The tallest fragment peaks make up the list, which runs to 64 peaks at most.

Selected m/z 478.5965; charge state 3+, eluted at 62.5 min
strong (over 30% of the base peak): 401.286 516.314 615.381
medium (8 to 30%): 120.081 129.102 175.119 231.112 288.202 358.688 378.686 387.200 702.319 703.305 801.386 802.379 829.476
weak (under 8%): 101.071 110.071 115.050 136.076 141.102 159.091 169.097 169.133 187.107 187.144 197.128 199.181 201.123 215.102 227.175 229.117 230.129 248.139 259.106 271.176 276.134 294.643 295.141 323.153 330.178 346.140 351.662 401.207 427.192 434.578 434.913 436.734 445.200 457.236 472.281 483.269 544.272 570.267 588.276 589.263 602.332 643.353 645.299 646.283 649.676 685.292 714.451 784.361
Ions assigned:
101.071,a1
120.081,imm(F)
175.119,y1
187.107,internal DV-CO
199.181,internal LL-CO
201.123,internal DL-CO
215.102,internal DV
227.175,internal LL
229.117,internal DL
248.139,a2
259.106,b2-NH3
271.176,y2-NH3
276.134,b2
288.202,y2
294.643,b4-NH3^2
330.178,internal SK[+114.0429]
346.140,b3-NH3
351.662,b5-H2O^2
401.286,y3
427.192,internal SK[+114.0429]D-H2O
445.200,internal SK[+114.0429]D
457.236,internal K[+114.0429]DV
516.314,y4
544.272,internal SK[+114.0429]DV
588.276,b4-NH3
615.381,y5
702.319,b5-H2O
703.305,b5-NH3
714.451,y6
801.386,b6-H2O
802.379,b6-NH3
829.476,y7
Peptide: QFSK[+114.0429]DVVDLLR
Conf.: confident
Mods: a diglycine remnant of ubiquitin on K4
Theoretical neutral mass: 1432.7674 Da
Error: +0.2 ppm
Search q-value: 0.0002
Protein match: Meiosis regulator and mRNA stability factor 1 (Marf1, Q8BJ34)
Protein positions: 1252-1262
Protein's organism: Mus musculus

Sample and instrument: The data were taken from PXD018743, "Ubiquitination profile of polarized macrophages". The specimen is from Mus musculus. Recorded for this sample: material: macrophages; treatment: interleukin-4; extract: K-ε-GG ubiquitin remnant peptide enrichment. The digesting enzyme was trypsin. MS instrument: Q Exactive | fragmentation: HCD.